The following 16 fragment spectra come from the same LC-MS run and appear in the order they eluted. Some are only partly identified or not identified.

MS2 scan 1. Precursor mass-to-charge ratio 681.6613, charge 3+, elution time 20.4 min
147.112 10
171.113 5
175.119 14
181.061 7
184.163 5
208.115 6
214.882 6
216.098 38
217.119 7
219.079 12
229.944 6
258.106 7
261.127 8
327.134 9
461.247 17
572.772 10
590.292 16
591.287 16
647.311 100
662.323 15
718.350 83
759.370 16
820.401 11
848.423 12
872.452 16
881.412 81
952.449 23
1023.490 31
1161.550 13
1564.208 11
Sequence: GTKTEQNLM(ox)AAYAGESQAR isolated at M+1 (0.99)
Fragment ions:
147.112 10 none
171.113 5 none
175.119 14 y1
181.061 7 none
184.163 5 none
208.115 6 none
214.882 6 none
216.098 38 int. SQ
217.119 7 none
219.079 12 int. M(ox)A
229.944 6 none
258.106 7 none
261.127 8 int. LM(ox)
327.134 9 none
461.247 17 y4
572.772 10 b11-NH3 2+
590.292 16 y5
591.287 16 none
647.311 100 y6
662.323 15 y18 3+
718.350 83 y7
759.370 16 b7
820.401 11 none
848.423 12 none
872.452 16 b8
881.412 81 y8
952.449 23 y9
1023.490 31 y10
1161.550 13 b11
1564.208 11 none

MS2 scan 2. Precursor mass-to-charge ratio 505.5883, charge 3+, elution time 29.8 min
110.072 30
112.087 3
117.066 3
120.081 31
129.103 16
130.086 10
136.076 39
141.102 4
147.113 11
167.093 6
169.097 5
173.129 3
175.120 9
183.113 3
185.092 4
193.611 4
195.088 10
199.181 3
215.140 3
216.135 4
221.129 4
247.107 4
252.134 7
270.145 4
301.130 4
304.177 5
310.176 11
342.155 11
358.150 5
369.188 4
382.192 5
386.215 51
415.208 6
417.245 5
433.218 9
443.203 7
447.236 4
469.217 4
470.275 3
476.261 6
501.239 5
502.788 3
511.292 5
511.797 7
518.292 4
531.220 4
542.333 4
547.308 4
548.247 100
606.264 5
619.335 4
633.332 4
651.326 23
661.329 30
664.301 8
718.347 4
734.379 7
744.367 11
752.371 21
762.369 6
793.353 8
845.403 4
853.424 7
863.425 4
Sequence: RFEDLTTFGHYK isolated at M+1 (0.99)
Fragment ions:
110.072 30 immonium H
112.087 3 immonium R-NH3
117.066 3 none
120.081 31 immonium F
129.103 16 y1-H2O
130.086 10 y1-NH3
136.076 39 immonium Y
141.102 4 none
147.113 11 y1
167.093 6 int. GH-CO
169.097 5 none
173.129 3 none
175.120 9 none
183.113 3 none
185.092 4 none
193.611 4 none
195.088 10 int. GH
199.181 3 none
215.140 3 int. LT
216.135 4 none
221.129 4 none
247.107 4 none
252.134 7 none
270.145 4 none
301.130 4 int. HY
304.177 5 b2
310.176 11 y2
342.155 11 int. FGH
358.150 5 int. GHY
369.188 4 none
382.192 5 none
386.215 51 none
415.208 6 b3-H2O
417.245 5 none
433.218 9 b3
443.203 7 int. TFGH
447.236 4 y3
469.217 4 none
470.275 3 none
476.261 6 none
501.239 5 none
502.788 3 none
511.292 5 none
511.797 7 none
518.292 4 none
531.220 4 b4-NH3
542.333 4 none
547.308 4 none
548.247 100 b4
606.264 5 none
619.335 4 none
633.332 4 a5
651.326 23 y5
661.329 30 b5
664.301 8 none
718.347 4 none
734.379 7 none
744.367 11 b6-H2O
752.371 21 y6
762.369 6 none
793.353 8 none
845.403 4 none
853.424 7 y7
863.425 4 b7

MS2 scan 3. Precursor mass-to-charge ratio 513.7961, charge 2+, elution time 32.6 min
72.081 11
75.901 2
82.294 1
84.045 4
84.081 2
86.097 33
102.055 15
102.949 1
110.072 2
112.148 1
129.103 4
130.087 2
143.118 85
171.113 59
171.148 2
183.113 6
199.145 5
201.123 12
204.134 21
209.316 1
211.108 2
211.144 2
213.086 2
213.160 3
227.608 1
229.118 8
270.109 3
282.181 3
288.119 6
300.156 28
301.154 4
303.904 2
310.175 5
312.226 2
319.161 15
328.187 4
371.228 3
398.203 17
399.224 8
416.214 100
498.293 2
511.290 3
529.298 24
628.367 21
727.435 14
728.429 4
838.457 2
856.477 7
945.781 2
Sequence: GLEVVLPN(deam)GK (0.99)
Fragment ions:
72.081 11 immonium V
75.901 2 none
82.294 1 none
84.045 4 immonium E-H2O
84.081 2 immonium K-NH3
86.097 33 immonium L/I
102.055 15 immonium E
102.949 1 none
110.072 2 none
112.148 1 none
129.103 4 y1-H2O
130.087 2 y1-NH3
143.118 85 a2
171.113 59 b2
171.148 2 int. VV-CO
183.113 6 none
199.145 5 int. VV
201.123 12 int. EV-CO
204.134 21 y2
209.316 1 none
211.108 2 int. EV-H2O
211.144 2 int. LP
213.086 2 int. PN(deam)
213.160 3 int. VL
227.608 1 none
229.118 8 int. EV
270.109 3 int. PN(deam)G
282.181 3 none
288.119 6 none
300.156 28 b3
301.154 4 none
303.904 2 none
310.175 5 int. EVV-H2O
312.226 2 int. VVL
319.161 15 y3
328.187 4 int. EVV
371.228 3 a4
398.203 17 y4-H2O
399.224 8 b4
416.214 100 y4
498.293 2 b5
511.290 3 none
529.298 24 y5
628.367 21 y6
727.435 14 y7
728.429 4 none
838.457 2 none
856.477 7 y8
945.781 2 none

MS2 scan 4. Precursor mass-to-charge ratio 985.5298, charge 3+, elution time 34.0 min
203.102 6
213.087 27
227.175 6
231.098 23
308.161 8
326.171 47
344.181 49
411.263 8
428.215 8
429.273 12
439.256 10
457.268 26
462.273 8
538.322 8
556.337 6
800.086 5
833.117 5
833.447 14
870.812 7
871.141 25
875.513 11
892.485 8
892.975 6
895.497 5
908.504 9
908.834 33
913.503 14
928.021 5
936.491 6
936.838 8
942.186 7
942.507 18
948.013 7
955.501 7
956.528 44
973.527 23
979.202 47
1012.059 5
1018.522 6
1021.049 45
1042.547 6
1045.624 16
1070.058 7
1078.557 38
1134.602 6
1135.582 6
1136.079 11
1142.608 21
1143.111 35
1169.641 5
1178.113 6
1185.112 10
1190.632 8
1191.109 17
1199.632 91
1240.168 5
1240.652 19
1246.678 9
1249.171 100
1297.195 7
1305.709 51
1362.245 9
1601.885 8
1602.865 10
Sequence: ETIIVNKDEGPRPGTTAEGISGLRPAFK isolated at M+1 (0.90)
Fragment ions:
203.102 6 a2
213.087 27 b2-H2O
227.175 6 int. II
231.098 23 b2
308.161 8 none
326.171 47 b3-H2O
344.181 49 b3
411.263 8 none
428.215 8 int. PGTTA
429.273 12 a4
439.256 10 b4-H2O
457.268 26 b4
462.273 8 y4
538.322 8 b5-H2O
556.337 6 b5
800.086 5 none
833.117 5 none
833.447 14 none
870.812 7 y25 3+
871.141 25 y25 3+ M+1
875.513 11 y8
892.485 8 none
892.975 6 none
895.497 5 b8-H2O
908.504 9 y26 3+
908.834 33 y26 3+ M+1
913.503 14 b8
928.021 5 y18 2+
936.491 6 none
936.838 8 none
942.186 7 y27 3+
942.507 18 none
948.013 7 y19-NH3 2+
955.501 7 none
956.528 44 y19 2+
973.527 23 none
979.202 47 precursor-H2O 3+
1012.059 5 none
1018.522 6 none
1021.049 45 y20 2+
1042.547 6 b9
1045.624 16 y10
1070.058 7 y21-NH3 2+
1078.557 38 y21 2+
1134.602 6 none
1135.582 6 none
1136.079 11 none
1142.608 21 y22 2+
1143.111 35 y22 2+ M+1
1169.641 5 none
1178.113 6 none
1185.112 10 none
1190.632 8 y23-H2O 2+
1191.109 17 y23-NH3 2+
1199.632 91 y23 2+
1240.168 5 y24-H2O 2+
1240.652 19 y24-NH3 2+
1246.678 9 b24 2+
1249.171 100 y24 2+
1297.195 7 y25-NH3 2+
1305.709 51 y25 2+
1362.245 9 y26 2+
1601.885 8 y16
1602.865 10 none

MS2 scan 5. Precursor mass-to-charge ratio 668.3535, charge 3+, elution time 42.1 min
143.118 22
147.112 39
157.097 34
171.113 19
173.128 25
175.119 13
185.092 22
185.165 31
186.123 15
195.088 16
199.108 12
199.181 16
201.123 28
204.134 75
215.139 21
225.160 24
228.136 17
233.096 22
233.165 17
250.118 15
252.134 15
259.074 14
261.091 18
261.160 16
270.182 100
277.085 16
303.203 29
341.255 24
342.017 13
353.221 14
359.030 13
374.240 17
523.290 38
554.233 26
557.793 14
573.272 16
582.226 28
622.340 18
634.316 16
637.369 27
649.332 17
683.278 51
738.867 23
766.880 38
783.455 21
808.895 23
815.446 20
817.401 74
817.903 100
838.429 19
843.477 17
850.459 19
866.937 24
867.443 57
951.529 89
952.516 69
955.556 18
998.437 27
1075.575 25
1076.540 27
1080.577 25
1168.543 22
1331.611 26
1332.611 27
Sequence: VGLVTGGGSGHEPAFLGYVGK isolated at M+1 (0.99)
Fragment ions:
143.118 22 none
147.112 39 y1
157.097 34 b2
171.113 19 none
173.128 25 none
175.119 13 none
185.092 22 none
185.165 31 none
186.123 15 y2-H2O
195.088 16 none
199.108 12 none
199.181 16 none
201.123 28 none
204.134 75 y2
215.139 21 none
225.160 24 none
228.136 17 none
233.096 22 none
233.165 17 none
250.118 15 none
252.134 15 none
259.074 14 none
261.091 18 none
261.160 16 none
270.182 100 b3
277.085 16 none
303.203 29 y3
341.255 24 none
342.017 13 none
353.221 14 none
359.030 13 none
374.240 17 none
523.290 38 y5
554.233 26 none
557.793 14 none
573.272 16 none
582.226 28 none
622.340 18 none
634.316 16 none
637.369 27 none
649.332 17 int. PAFLGY
683.278 51 none
738.867 23 none
766.880 38 y16 2+
783.455 21 none
808.895 23 y17-NH3 2+
815.446 20 none
817.401 74 y17 2+
817.903 100 y17 2+ M+1
838.429 19 none
843.477 17 none
850.459 19 none
866.937 24 y18 2+
867.443 57 y18 2+ M+1
951.529 89 y9
952.516 69 none
955.556 18 none
998.437 27 none
1075.575 25 none
1076.540 27 none
1080.577 25 y10
1168.543 22 none
1331.611 26 none
1332.611 27 none

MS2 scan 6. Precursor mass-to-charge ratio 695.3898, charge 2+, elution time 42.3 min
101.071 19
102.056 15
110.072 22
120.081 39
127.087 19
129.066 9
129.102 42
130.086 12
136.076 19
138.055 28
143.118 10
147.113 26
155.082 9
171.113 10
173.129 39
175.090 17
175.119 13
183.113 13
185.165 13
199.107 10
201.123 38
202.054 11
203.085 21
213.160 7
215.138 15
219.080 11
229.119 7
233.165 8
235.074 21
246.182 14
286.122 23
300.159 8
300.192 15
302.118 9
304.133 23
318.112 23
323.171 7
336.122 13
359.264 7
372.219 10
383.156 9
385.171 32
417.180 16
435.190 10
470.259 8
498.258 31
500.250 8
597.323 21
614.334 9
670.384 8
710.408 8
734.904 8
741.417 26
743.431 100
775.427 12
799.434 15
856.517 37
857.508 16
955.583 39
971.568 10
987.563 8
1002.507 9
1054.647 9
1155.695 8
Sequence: AM(diox)TVVLPTGEIVK (0.85)
Fragment ions:
101.071 19 none
102.056 15 immonium E
110.072 22 none
120.081 39 none
127.087 19 none
129.066 9 none
129.102 42 y1-H2O
130.086 12 y1-NH3
136.076 19 none
138.055 28 none
143.118 10 none
147.113 26 y1
155.082 9 none
171.113 10 none
173.129 39 none
175.090 17 none
175.119 13 none
183.113 13 none
185.165 13 none
199.107 10 none
201.123 38 none
202.054 11 none
203.085 21 none
213.160 7 none
215.138 15 none
219.080 11 none
229.119 7 none
233.165 8 none
235.074 21 b2
246.182 14 y2
286.122 23 none
300.159 8 none
300.192 15 int. TVV
302.118 9 none
304.133 23 none
318.112 23 b3-H2O
323.171 7 none
336.122 13 b3
359.264 7 y3
372.219 10 y7 2+
383.156 9 none
385.171 32 int. PTGE
417.180 16 b4-H2O
435.190 10 b4
470.259 8 none
498.258 31 int. PTGEI
500.250 8 none
597.323 21 int. PTGEIV
614.334 9 none
670.384 8 none
710.408 8 none
734.904 8 none
741.417 26 none
743.431 100 y7
775.427 12 none
799.434 15 none
856.517 37 y8
857.508 16 none
955.583 39 y9
971.568 10 none
987.563 8 none
1002.507 9 none
1054.647 9 y10
1155.695 8 y11

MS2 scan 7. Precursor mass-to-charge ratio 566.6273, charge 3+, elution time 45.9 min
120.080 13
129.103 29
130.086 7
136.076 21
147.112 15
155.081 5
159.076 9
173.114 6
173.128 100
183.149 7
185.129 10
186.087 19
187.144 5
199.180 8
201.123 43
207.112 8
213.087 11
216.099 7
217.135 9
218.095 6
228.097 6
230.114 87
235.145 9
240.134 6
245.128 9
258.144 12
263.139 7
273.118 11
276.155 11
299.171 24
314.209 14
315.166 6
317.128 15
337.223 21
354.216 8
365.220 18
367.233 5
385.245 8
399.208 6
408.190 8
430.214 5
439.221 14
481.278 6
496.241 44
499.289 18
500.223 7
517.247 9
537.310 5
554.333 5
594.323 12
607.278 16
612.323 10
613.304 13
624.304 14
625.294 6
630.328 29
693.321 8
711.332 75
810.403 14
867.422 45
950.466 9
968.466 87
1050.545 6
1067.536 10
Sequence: SLIANMVTGVSQGYEK isolated at M+1 (0.99)
Fragment ions:
120.080 13 none
129.103 29 y1-H2O
130.086 7 y1-NH3
136.076 21 immonium Y
147.112 15 y1
155.081 5 none
159.076 9 int. TG
173.114 6 none
173.128 100 a2
183.149 7 none
185.129 10 int. IA
186.087 19 int. AN
187.144 5 none
199.180 8 none
201.123 43 b2
207.112 8 none
213.087 11 none
216.099 7 int. SQ
217.135 9 none
218.095 6 none
228.097 6 none
230.114 87 none
235.145 9 none
240.134 6 none
245.128 9 none
258.144 12 y2-H2O
263.139 7 none
273.118 11 int. SQG
276.155 11 y2
299.171 24 int. IAN
314.209 14 b3
315.166 6 int. VSQ
317.128 15 int. ANM
337.223 21 none
354.216 8 none
365.220 18 none
367.233 5 b4-H2O
385.245 8 b4
399.208 6 none
408.190 8 none
430.214 5 int. IANM
439.221 14 y3
481.278 6 b5-H2O
496.241 44 y4
499.289 18 b5
500.223 7 none
517.247 9 none
537.310 5 none
554.333 5 none
594.323 12 none
607.278 16 y5-NH3
612.323 10 b6-H2O
613.304 13 b6-NH3
624.304 14 y5
625.294 6 none
630.328 29 b6
693.321 8 y6-H2O
711.332 75 y6
810.403 14 y7
867.422 45 y8
950.466 9 y9-H2O
968.466 87 y9
1050.545 6 none
1067.536 10 y10

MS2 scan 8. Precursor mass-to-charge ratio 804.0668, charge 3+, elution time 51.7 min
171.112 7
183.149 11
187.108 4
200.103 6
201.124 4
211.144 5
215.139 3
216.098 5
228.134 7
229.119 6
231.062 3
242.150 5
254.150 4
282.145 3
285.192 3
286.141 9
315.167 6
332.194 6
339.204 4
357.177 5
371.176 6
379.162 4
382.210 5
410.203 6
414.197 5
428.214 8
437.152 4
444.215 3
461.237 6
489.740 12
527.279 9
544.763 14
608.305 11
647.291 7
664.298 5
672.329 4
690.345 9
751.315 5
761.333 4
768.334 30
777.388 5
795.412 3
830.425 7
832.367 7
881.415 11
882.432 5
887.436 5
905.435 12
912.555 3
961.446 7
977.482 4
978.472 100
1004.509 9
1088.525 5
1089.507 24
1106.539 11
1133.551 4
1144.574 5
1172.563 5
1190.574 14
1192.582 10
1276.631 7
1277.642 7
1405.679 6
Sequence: AAGLDVYSQVEGIQPIC(cam)FENAK isolated at M+1 (0.99)
Fragment ions:
171.112 7 int. GL
183.149 11 int. PI-CO
187.108 4 none
200.103 6 b3
201.124 4 y2-NH3
211.144 5 int. PI
215.139 3 none
216.098 5 int. SQ
228.134 7 int. QV
229.119 6 int. LD
231.062 3 none
242.150 5 int. IQ
254.150 4 none
282.145 3 none
285.192 3 none
286.141 9 int. GLD
315.167 6 y3-NH3
332.194 6 y3
339.204 4 int. IQP
357.177 5 int. QVE
371.176 6 int. PIC(cam)
379.162 4 int. YSQ
382.210 5 none
410.203 6 b5-H2O
414.197 5 int. QVEG
428.214 8 b5
437.152 4 int. C(cam)FE
444.215 3 y4-NH3
461.237 6 y4
489.740 12 y8 2+
527.279 9 b6
544.763 14 y9-H2O 2+
608.305 11 y5
647.291 7 int. PIC(cam)FE
664.298 5 none
672.329 4 b7-H2O
690.345 9 b7
751.315 5 y6-NH3
761.333 4 int. PIC(cam)FEN
768.334 30 y6
777.388 5 b8
795.412 3 none
830.425 7 none
832.367 7 none
881.415 11 y7
882.432 5 none
887.436 5 b9-H2O
905.435 12 b9
912.555 3 none
961.446 7 y8-NH3
977.482 4 none
978.472 100 y8
1004.509 9 b10
1088.525 5 y9-H2O
1089.507 24 y9-NH3
1106.539 11 y9
1133.551 4 b11
1144.574 5 none
1172.563 5 b12-H2O
1190.574 14 b12
1192.582 10 none
1276.631 7 y11
1277.642 7 y11 M+1
1405.679 6 y12

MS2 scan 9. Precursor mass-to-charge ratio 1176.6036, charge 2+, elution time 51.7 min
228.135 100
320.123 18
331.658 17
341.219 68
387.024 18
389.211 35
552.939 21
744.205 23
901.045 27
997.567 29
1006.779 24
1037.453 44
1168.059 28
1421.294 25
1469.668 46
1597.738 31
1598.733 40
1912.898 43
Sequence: LNIVSNLKDFGINEEEFNQK isolated at M+1 (0.90)
Fragment ions:
228.135 100 b2
320.123 18 int. DFG
331.658 17 none
341.219 68 b3
387.024 18 none
389.211 35 y3
552.939 21 none
744.205 23 none
901.045 27 none
997.567 29 b9
1006.779 24 none
1037.453 44 y8
1168.059 28 none
1421.294 25 none
1469.668 46 y12
1597.738 31 y13
1598.733 40 y13 M+1
1912.898 43 none

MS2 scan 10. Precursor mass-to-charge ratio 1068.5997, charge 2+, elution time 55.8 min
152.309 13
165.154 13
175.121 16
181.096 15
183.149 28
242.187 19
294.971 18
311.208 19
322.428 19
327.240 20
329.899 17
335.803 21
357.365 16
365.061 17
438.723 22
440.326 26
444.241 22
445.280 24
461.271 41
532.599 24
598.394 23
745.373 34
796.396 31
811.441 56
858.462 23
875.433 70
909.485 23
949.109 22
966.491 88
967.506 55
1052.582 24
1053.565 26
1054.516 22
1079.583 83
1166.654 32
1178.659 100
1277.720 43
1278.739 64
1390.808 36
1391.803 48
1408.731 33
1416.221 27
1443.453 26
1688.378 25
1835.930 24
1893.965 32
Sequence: IKSDSDVLVVIGIGGSYLGSR isolated at M+1 (0.99)
Fragment ions:
152.309 13 none
165.154 13 none
175.121 16 y1
181.096 15 none
183.149 28 none
242.187 19 b2
294.971 18 none
311.208 19 b3-H2O
322.428 19 none
327.240 20 none
329.899 17 none
335.803 21 none
357.365 16 none
365.061 17 none
438.723 22 none
440.326 26 none
444.241 22 b4
445.280 24 none
461.271 41 none
532.599 24 none
598.394 23 none
745.373 34 b7
796.396 31 y8
811.441 56 none
858.462 23 b8
875.433 70 none
909.485 23 y9
949.109 22 none
966.491 88 y10
967.506 55 none
1052.582 24 none
1053.565 26 none
1054.516 22 none
1079.583 83 y11
1166.654 32 none
1178.659 100 y12
1277.720 43 y13
1278.739 64 none
1390.808 36 y14
1391.803 48 y14 M+1
1408.731 33 none
1416.221 27 none
1443.453 26 none
1688.378 25 none
1835.930 24 none
1893.965 32 y19

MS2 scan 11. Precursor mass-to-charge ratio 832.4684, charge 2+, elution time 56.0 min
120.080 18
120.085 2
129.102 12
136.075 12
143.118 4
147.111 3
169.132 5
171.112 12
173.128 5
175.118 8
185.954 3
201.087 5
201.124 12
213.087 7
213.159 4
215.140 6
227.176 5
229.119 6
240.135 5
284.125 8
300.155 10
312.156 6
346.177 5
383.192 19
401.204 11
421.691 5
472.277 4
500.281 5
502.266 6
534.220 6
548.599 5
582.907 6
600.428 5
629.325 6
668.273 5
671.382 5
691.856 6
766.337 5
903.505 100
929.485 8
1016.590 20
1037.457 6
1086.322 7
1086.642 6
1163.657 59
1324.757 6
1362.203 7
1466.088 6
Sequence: VAETVFIPFTVGGGIR isolated at M+1 (0.90)
Fragment ions:
120.080 18 immonium F
120.085 2 none
129.102 12 none
136.075 12 none
143.118 4 a2
147.111 3 none
169.132 5 none
171.112 12 b2
173.128 5 int. TV-CO
175.118 8 y1
185.954 3 none
201.087 5 int. AE
201.124 12 int. TV
213.087 7 none
213.159 4 none
215.140 6 none
227.176 5 none
229.119 6 none
240.135 5 none
284.125 8 none
300.155 10 b3
312.156 6 none
346.177 5 int. PFT
383.192 19 b4-H2O
401.204 11 b4
421.691 5 none
472.277 4 none
500.281 5 none
502.266 6 int. PFTVG
534.220 6 none
548.599 5 none
582.907 6 none
600.428 5 none
629.325 6 b6-H2O
668.273 5 none
671.382 5 none
691.856 6 none
766.337 5 none
903.505 100 y9
929.485 8 none
1016.590 20 y10
1037.457 6 none
1086.322 7 none
1086.642 6 none
1163.657 59 y11
1324.757 6 none
1362.203 7 none
1466.088 6 none

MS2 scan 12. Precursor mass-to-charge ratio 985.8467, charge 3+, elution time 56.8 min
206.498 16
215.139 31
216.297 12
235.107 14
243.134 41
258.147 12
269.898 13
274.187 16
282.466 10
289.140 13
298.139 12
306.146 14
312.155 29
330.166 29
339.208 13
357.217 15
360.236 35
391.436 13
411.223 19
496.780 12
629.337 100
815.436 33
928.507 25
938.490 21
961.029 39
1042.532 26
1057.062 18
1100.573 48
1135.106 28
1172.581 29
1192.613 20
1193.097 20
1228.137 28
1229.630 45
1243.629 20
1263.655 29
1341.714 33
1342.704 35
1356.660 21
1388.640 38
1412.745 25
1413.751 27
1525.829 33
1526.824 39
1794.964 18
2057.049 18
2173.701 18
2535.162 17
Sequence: LESVAADIEADGGTVLALQ(deam)GDISVPGDGKR isolated at M+1 (0.55) or LESVAADIEADGGTVLALQGDISVPGDGKR isolated at M+2 (0.35)
Deamidation and a 13C precursor both add about 1 Da.
Fragment ions (first sequence):
206.498 16 none
215.139 31 a2
216.297 12 none
235.107 14 none
243.134 41 b2
258.147 12 int. SVA
269.898 13 none
274.187 16 none
282.466 10 none
289.140 13 none
298.139 12 none
306.146 14 none
312.155 29 b3-H2O
330.166 29 b3
339.208 13 none
357.217 15 none
360.236 35 y3
391.436 13 none
411.223 19 b4-H2O
496.780 12 none
629.337 100 y6
815.436 33 y8
928.507 25 y9
938.490 21 none
961.029 39 none
1042.532 26 none
1057.062 18 none
1100.573 48 y11
1135.106 28 y23 2+
1172.581 29 none
1192.613 20 y24 2+
1193.097 20 none
1228.137 28 y25 2+
1229.630 45 y12
1243.629 20 none
1263.655 29 y26 2+
1341.714 33 none
1342.704 35 y13
1356.660 21 none
1388.640 38 none
1412.745 25 none
1413.751 27 y14
1525.829 33 none
1526.824 39 y15
1794.964 18 none
2057.049 18 none
2173.701 18 none
2535.162 17 none

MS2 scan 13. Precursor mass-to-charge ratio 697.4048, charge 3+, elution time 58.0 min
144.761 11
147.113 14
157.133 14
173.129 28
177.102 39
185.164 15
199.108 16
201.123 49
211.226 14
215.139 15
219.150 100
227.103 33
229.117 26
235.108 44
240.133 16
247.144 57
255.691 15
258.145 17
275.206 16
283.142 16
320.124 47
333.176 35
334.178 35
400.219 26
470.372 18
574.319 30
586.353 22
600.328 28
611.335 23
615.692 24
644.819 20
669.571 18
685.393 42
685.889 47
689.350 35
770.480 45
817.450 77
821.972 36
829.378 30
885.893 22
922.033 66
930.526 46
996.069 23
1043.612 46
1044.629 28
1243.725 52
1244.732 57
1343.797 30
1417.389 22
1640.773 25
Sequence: VFSIGDKVTVLIKDIQGEK isolated at M+1 (0.99)
Fragment ions:
144.761 11 none
147.113 14 y1
157.133 14 none
173.129 28 int. SI-CO
177.102 39 none
185.164 15 none
199.108 16 none
201.123 49 int. SI
211.226 14 none
215.139 15 none
219.150 100 a2
227.103 33 none
229.117 26 int. DI
235.108 44 int. FS
240.133 16 none
247.144 57 b2
255.691 15 none
258.145 17 y2-H2O
275.206 16 none
283.142 16 none
320.124 47 none
333.176 35 y3
334.178 35 b3
400.219 26 y7-H2O 2+
470.372 18 none
574.319 30 y5
586.353 22 none
600.328 28 none
611.335 23 none
615.692 24 none
644.819 20 none
669.571 18 none
685.393 42 none
685.889 47 none
689.350 35 y6
770.480 45 none
817.450 77 y7
821.972 36 y15 2+
829.378 30 none
885.893 22 none
922.033 66 y17 2+
930.526 46 y8
996.069 23 none
1043.612 46 y9
1044.629 28 none
1243.725 52 y11
1244.732 57 y11 M+1
1343.797 30 none
1417.389 22 none
1640.773 25 none

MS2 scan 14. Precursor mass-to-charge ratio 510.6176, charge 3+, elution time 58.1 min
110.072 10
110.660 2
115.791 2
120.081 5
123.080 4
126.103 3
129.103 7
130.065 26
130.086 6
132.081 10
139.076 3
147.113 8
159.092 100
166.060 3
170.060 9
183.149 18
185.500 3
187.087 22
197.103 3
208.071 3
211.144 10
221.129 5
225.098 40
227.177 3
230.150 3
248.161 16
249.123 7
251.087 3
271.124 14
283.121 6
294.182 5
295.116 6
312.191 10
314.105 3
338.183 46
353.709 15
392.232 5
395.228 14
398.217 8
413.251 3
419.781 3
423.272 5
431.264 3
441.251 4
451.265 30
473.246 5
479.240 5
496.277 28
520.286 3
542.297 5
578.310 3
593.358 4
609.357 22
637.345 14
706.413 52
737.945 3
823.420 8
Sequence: SHLLWWPITFTK isolated at M+1 (0.99)
Fragment ions:
110.072 10 immonium H
110.660 2 none
115.791 2 none
120.081 5 immonium F
123.080 4 none
126.103 3 none
129.103 7 y1-H2O
130.065 26 none
130.086 6 y1-NH3
132.081 10 none
139.076 3 none
147.113 8 y1
159.092 100 immonium W
166.060 3 none
170.060 9 none
183.149 18 int. PI-CO
185.500 3 none
187.087 22 none
197.103 3 a2
208.071 3 none
211.144 10 int. PI
221.129 5 int. TF-CO
225.098 40 b2
227.177 3 int. LL
230.150 3 y2-H2O
248.161 16 y2
249.123 7 int. TF
251.087 3 none
271.124 14 none
283.121 6 none
294.182 5 int. PIT-H2O
295.116 6 none
312.191 10 int. PIT
314.105 3 none
338.183 46 b3
353.709 15 y6 2+
392.232 5 none
395.228 14 y3
398.217 8 none
413.251 3 int. LLW
419.781 3 none
423.272 5 a4
431.264 3 none
441.251 4 none
451.265 30 b4
473.246 5 none
479.240 5 none
496.277 28 y4
520.286 3 none
542.297 5 none
578.310 3 none
593.358 4 none
609.357 22 y5
637.345 14 b5
706.413 52 y6
737.945 3 none
823.420 8 b6

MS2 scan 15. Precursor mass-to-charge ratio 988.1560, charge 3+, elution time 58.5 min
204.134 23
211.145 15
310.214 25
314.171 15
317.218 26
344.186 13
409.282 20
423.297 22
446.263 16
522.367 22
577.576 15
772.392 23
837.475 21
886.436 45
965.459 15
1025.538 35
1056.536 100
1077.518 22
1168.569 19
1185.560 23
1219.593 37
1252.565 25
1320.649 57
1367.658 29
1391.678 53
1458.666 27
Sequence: IPVIVGEEGMC(cam)TGGGLATYGINYYELGK isolated at M+1 (0.99)
Fragment ions:
204.134 23 y2
211.145 15 b2
310.214 25 b3
314.171 15 none
317.218 26 y3
344.186 13 none
409.282 20 int. PVIV
423.297 22 b4
446.263 16 y4
522.367 22 b5
577.576 15 none
772.392 23 y6
837.475 21 b8
886.436 45 y7
965.459 15 none
1025.538 35 b10
1056.536 100 y9
1077.518 22 none
1168.569 19 none
1185.560 23 b11
1219.593 37 y10
1252.565 25 none
1320.649 57 y11
1367.658 29 y26-NH3 2+
1391.678 53 y12
1458.666 27 none

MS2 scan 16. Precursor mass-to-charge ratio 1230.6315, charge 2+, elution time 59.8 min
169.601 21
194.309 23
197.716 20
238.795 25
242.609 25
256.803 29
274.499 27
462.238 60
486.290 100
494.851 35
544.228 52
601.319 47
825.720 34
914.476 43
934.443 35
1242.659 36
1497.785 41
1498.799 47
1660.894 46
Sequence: DLADELAAYGADKVIVVDDPELK isolated at M+1 (0.60)
Fragment ions:
169.601 21 none
194.309 23 none
197.716 20 none
238.795 25 none
242.609 25 none
256.803 29 none
274.499 27 none
462.238 60 none
486.290 100 y4
494.851 35 none
544.228 52 b5
601.319 47 y5
825.720 34 none
914.476 43 y8
934.443 35 none
1242.659 36 none
1497.785 41 none
1498.799 47 none
1660.894 46 y15

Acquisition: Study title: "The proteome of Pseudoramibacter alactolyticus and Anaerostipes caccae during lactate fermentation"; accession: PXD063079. Species in the dataset: Anaerostipes caccae and Pseudoramibacter alactolyticus. Protein cleavage by trypsin. How were the spectra acquired? On Q Exactive, using HCD.